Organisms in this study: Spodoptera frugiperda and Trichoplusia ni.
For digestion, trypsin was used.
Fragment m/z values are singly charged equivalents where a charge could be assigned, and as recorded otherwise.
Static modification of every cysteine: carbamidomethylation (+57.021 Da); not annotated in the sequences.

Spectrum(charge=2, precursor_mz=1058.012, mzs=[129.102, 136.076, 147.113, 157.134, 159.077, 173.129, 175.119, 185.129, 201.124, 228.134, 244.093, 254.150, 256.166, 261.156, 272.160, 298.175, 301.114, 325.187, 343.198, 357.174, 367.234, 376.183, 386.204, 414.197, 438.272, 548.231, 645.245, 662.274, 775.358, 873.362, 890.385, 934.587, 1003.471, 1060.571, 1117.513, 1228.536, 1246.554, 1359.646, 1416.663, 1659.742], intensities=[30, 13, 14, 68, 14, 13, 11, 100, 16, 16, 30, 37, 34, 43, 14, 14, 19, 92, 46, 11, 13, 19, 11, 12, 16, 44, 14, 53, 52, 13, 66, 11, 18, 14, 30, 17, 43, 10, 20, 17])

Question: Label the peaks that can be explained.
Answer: 147.113 y(1) +K, 261.156 y(2) +N, 376.183 y(3) +D, 548.231 y(5) +GD, 662.274 y(6) +N, 775.358 y(7) +L, 890.385 y(8) +D, 1003.471 y(9) +I, 1117.513 y(10) +N, 1246.554 y(11) +E, 1359.646 y(12) +I, 1416.663 y(13) +G, 1659.742 y(15) +NE, 185.129 b(2) +AI, 256.166 b(3) +A, 343.198 b(4) +S, 129.102 y(1)-H2O, 645.245 y(6)-NH3, 873.362 y(8)-NH3, 1228.536 y(11)-H2O, 325.187 b(4)-H2O, 438.272 b(5)-H2O, 157.134 a(2), 159.077 int. AS, 173.129 int. SI-CO, 201.124 int. SI, 228.134 int. IN, 244.093 int. NE, 254.150 int. IAS-H2O, 272.160 int. IAS, 301.114 int. NEG, 357.174 int. INE, 386.204 int. ASIN, 414.197 int. INEG

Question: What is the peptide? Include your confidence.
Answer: AIASINEGIENIDLNGDDNK [confident, 99%]

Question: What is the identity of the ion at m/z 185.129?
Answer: Peak at m/z 185.129, assigned b(2): the first 2 residues (AI), charge 1+.

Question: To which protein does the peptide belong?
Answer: RNA polymerase II subunit B1 CTD phosphatase RPAP2 homolog (LOC118262983, A0A9R0CVK7, Spodoptera frugiperda), residues 225 to 244; the same sequence is also encoded elsewhere (other genes: 1).

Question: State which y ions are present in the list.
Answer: y1, y2, y3, y5, y6, y7, y8, y9, y10, y11, y12, y13 and y15.